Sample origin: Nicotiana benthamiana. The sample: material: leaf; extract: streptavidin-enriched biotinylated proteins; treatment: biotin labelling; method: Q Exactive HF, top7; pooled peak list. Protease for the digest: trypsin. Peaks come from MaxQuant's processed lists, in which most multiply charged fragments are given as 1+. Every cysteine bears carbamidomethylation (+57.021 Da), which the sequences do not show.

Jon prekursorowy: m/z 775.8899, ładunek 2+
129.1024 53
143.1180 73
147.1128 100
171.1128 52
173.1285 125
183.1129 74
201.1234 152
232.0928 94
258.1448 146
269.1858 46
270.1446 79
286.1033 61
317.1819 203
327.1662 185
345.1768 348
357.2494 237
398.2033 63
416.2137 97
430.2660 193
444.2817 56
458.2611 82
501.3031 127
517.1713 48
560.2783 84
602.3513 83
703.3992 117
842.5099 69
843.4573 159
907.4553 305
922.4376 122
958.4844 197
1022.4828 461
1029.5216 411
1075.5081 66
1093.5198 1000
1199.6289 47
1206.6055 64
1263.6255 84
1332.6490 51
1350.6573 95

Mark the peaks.
y(1) at 147.1128 | y(3) at 357.2494 | y(4) at 444.2817 | y(5) at 501.3031 | y(6) at 602.3513 | y(7) at 703.3992 | y(9) at 907.4553 | y(10) at 1022.4828 | y(11) at 1093.5198 | y(12) at 1206.6055 | y(13) at 1263.6255 | y(14) at 1350.6573 | b(2) at 201.1234 | b(4) at 345.1768 | b(5) at 458.2611 | y(1)-H2O at 129.1024 | y(9)-CH4SO at 843.4573 | y(10)-CH4SO at 958.4844 | y(11)-CH4SO at 1029.5216 | y(11)-H2O at 1075.5081 | y(13)-CH4SO at 1199.6289 | y(14)-H2O at 1332.6490 | b(2)-H2O at 183.1129 | b(3)-H2O at 270.1446 | b(4)-H2O at 327.1662 | a(2) at 173.1285 | a(4) at 317.1819 | a(5) at 430.2660 | internal-GI-CO at 143.1180 | internal-GI at 171.1128 | internal-SSG at 232.0928 | internal-SGI at 258.1448

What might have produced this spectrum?
ISSGIADGM(+15.99)TTGSPIK
Assignment confidence: almost certain

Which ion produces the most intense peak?
The m/z 1093.5198 peak is y(11), meaning the last 11 residues (ADGMTTGSPIK), charge 1+.

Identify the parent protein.
Chorismate synthase (LOC104231760, A0A1U7WWY9, Nicotiana sylvestris), residues 120 to 135.

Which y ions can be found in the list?
y1, y3, y4, y5, y6, y7, y9, y10, y11, y12, y13 and y14.